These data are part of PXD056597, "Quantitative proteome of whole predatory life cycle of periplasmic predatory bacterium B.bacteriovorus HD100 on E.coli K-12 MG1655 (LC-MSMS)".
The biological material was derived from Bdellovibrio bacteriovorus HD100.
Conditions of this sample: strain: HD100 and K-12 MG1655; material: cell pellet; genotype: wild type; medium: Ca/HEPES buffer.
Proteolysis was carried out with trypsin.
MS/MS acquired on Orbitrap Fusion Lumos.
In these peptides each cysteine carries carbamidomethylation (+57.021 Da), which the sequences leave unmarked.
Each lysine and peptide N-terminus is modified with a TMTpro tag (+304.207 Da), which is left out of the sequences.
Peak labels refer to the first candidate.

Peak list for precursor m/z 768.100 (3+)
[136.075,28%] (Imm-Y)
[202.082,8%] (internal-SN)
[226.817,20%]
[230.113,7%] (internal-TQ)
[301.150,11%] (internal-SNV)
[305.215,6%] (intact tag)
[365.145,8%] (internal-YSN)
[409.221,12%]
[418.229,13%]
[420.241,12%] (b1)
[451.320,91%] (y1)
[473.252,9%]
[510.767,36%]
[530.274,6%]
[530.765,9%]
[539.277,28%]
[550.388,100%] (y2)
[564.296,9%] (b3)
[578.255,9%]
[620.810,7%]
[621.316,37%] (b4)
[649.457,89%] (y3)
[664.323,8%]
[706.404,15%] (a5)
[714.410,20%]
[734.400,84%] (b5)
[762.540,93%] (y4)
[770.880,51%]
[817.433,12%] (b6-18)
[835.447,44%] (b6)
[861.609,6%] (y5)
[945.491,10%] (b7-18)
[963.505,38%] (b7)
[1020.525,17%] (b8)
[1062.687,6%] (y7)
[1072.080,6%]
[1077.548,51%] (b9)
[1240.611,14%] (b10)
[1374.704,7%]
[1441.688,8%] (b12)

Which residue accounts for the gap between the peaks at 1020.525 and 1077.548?
The step is 57.023; glycine (G) has residue mass 57.021 and matches it.

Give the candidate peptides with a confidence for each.
DGSGITQGGYSNVIVVK
Est. probability: 99%
Runners-up: none in contention

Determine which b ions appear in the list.
b1, b3, b4, b5, b6, b7, b8, b9, b10 and b12.

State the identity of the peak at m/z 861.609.
m/z 861.609 corresponds to y5, i.e. the last 5 residues (VIVVK), charge 1+.

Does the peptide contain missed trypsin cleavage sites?
Zero missed sites.